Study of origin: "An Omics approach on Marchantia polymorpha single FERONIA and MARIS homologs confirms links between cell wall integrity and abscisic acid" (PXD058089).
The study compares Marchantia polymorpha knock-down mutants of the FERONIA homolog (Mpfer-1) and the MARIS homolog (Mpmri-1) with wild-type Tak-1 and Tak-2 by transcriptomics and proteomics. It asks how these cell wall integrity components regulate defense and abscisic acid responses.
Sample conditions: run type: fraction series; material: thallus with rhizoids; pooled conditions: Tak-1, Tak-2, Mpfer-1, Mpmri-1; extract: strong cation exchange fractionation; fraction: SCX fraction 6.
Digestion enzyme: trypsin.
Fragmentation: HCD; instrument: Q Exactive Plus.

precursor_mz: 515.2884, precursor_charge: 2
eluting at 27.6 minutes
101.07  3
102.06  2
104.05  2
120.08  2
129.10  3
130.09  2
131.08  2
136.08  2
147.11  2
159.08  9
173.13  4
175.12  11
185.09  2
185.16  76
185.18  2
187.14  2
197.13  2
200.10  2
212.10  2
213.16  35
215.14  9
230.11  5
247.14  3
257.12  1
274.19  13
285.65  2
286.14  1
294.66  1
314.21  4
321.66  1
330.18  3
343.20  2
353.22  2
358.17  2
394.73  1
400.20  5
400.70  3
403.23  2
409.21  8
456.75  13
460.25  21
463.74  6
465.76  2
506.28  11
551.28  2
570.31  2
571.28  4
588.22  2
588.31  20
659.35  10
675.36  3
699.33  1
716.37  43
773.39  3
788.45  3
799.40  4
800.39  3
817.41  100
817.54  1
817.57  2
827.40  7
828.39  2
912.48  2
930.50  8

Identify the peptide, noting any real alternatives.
{"VLTGAQGEVR": 0.99}

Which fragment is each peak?
101.07  immonium Q
102.06  immonium E
131.08  internal TG-28
159.08  internal TG
175.12  y1
185.16  a2
187.14  internal LT-28
197.13  internal LT-18
200.10  internal AQ
212.10  internal TGA-18
213.16  b2
215.14  internal LT
230.11  internal TGA
257.12  internal GAQ
274.19  y2
285.65  y5-18^2
286.14  internal GEV
294.66  y5^2
314.21  b3
321.66  y6-17^2
330.18  y6^2
343.20  internal LTGA
353.22  b4-18
358.17  internal TGAQ
400.20  y8-18^2
400.70  y8-17^2
403.23  y3
409.21  y8^2
456.75  y9-18^2
460.25  y4
465.76  y9^2
506.28  precursor-18^2
571.28  y5-17
588.31  y5
659.35  y6
716.37  y7
799.40  y8-18
800.39  y8-17
817.41  y8
912.48  y9-18
930.50  y9

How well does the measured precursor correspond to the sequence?
m/z (calc) = 515.2880; error = +0.8 ppm.

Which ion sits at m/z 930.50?
m/z 930.50 is due to y9, that is, the last 9 residues (LTGAQGEVR), charge 1+.

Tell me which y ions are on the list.
y1, y2, y3, y4, y5, y6, y7, y8 and y9.

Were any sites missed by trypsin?
Count: 0.